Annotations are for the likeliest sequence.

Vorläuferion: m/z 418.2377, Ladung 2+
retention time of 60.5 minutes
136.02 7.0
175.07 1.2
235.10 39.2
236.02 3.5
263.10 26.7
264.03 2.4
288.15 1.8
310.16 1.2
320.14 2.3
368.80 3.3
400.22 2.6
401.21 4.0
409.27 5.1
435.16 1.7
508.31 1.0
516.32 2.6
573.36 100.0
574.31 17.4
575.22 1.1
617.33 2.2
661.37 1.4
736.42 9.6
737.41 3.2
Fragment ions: Imm-Y at 136.02, y1 at 175.07, a2 at 235.10, b2 at 263.10, y2 at 288.15, b3 at 320.14, y6^2+ at 368.80, y3 at 401.21, parent-18^2+ at 409.27, b4 at 435.16, y4 at 516.32, y5 at 573.36, y5 M+1 at 574.31, b6 at 661.37, y6 at 736.42, y6 M+1 at 737.41
Hits:
1) VYGDLLR (0.99)
Chemical formula: C38H62N10O11
Monoisotopic mass: 834.4600 Da
Error: +1.1 ppm
Explained intensity: 94%
Bonds covered: 6 of 6
Precursor neutral mass: 834.461 Da
Order not fixed by the main ion series: none

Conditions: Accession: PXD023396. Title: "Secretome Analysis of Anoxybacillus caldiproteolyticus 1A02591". Source species: Thermaerobacillus caldiproteolyticus. The sample: strain: 1A02591; material: culture supernatant (secretome); medium: casein medium (0.3% casein, 0.2% yeast extract, artificial seawater, pH 7.5); time: 12 h growth at 55°C; extract: TCA/acetone precipitated proteins, trypsin digest; genome: JAEILW000000000. Proteolytic enzyme: trypsin. MS2 spectra: CID, acquired on LTQ Orbitrap Elite. Fragment tolerance: 0.5 m/z.